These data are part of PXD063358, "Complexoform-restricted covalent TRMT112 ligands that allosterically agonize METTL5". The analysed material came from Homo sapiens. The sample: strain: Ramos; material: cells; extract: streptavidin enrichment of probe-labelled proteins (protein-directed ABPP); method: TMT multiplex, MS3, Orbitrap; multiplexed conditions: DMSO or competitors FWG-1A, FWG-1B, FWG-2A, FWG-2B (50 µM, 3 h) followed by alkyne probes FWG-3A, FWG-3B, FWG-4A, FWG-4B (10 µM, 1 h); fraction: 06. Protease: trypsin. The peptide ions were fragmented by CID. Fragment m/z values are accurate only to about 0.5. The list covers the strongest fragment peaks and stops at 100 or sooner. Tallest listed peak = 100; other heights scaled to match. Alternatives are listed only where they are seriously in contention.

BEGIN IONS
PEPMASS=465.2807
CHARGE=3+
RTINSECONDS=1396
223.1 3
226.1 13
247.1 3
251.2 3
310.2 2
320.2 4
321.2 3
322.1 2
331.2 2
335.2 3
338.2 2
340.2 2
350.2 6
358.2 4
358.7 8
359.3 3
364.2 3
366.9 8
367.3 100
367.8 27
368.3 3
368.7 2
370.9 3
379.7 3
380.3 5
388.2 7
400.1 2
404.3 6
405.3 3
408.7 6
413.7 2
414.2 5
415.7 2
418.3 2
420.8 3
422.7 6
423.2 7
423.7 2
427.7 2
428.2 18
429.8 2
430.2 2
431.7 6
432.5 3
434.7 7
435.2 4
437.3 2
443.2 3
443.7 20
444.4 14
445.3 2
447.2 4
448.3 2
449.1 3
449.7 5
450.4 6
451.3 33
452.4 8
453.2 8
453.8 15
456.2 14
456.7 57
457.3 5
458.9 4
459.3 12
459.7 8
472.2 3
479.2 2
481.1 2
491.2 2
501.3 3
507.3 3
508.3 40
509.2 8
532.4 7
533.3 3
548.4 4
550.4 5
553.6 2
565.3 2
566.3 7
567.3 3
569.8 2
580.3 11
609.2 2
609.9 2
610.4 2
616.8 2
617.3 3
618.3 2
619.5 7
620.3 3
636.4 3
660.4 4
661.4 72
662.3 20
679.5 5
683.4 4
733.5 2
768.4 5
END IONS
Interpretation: (+304.21)-VQEPQGK(+304.21) 98%
Calculated monoisotopic mass: 1392.8222 Da; Error: -1.4 ppm; Intensity explained: 44%; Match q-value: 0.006; Neutral mass: 1392.820 Da; Order taken from the database: none
Interpreted peaks:
451.3 y1
226.1 y1++
508.3 y2
636.4 y3
733.5 y4
367.3 y4++
404.3 b1
532.4 b2
661.4 b3
443.7 b5++
459.3 precursor-H2O+++
452.4 y1 iso1
509.2 y2 iso1
533.3 b2 iso1
662.3 b3 iso1